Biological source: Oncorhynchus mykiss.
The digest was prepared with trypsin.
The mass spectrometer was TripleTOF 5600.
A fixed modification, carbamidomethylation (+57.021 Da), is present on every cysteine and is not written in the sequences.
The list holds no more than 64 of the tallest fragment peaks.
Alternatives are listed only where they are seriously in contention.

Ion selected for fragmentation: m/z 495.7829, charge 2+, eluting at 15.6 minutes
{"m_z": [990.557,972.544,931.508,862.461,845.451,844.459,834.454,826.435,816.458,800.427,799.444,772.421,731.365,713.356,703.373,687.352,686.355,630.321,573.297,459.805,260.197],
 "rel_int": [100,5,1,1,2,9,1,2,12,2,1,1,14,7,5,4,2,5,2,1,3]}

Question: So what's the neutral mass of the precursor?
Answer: From (m/z − 1.00728) × 2 we get 989.551 Da.

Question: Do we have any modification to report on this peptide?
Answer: No, nothing to report.

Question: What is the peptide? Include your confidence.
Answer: RLESSGTLK (0.99)

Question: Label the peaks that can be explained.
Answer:
mz,ion
260.197,y2
573.297,b5
630.321,b6
703.373,a7
713.356,b7-H2O
731.365,b7
816.458,a8
826.435,b8-H2O
834.454,y8
844.459,b8
990.557,prec